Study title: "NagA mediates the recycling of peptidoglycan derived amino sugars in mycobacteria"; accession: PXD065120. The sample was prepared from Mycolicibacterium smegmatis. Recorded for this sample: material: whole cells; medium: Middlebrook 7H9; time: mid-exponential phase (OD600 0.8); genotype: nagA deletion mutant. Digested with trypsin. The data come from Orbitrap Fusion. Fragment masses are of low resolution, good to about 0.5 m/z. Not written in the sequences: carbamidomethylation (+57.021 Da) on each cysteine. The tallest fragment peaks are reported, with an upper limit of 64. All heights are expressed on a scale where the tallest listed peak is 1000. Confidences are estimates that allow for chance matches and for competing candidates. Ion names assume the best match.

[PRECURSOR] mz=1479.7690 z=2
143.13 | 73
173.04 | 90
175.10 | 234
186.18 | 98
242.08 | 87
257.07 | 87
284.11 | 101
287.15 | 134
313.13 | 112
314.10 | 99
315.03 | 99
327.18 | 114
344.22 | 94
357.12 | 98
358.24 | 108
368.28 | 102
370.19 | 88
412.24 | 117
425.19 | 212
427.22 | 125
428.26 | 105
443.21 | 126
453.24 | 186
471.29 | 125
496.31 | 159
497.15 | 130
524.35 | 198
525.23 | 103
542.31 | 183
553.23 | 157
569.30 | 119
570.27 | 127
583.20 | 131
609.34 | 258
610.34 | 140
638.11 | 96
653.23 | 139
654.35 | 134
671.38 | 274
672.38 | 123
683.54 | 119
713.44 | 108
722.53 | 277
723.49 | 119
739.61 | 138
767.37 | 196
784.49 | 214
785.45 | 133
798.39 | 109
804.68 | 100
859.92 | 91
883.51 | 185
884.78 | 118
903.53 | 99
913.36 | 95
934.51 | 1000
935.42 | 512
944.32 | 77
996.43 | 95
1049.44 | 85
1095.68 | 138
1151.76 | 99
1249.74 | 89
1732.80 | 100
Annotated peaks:
y1: 175.10
y3: 425.19
y4: 496.31
y5: 609.34
y6: 722.53
y8: 934.51
y9: 1049.44
y11: 1249.74
y16: 1732.80
b3: 287.15
b4: 358.24
b5: 471.29
b6: 542.31
b7: 671.38
b8: 784.49
b9: 883.51
b5-H2O: 453.24
b6-H2O: 524.35
b8-NH3: 767.37
b11-H2O: 1095.68
a5: 443.21
b7 13C: 672.38
y6 13C: 723.49
b8 13C: 785.45
y8 13C: 935.42
Proposed sequence: TNAALAELVTELPEGTVVTDPDILASYR
How sure: firm, 99%
Lower-ranked matches: none close
Chemical formula: C130H212N32O46 | Precursor mass error: +0.0 ppm | Matched intensity: 56% | Backbone bonds with an ion: 16 of 27 | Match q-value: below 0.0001 | Protein match: Glycolate oxidase FAD-linked subunit (MSMEI_4909, I7FRG0) | Location: 2-29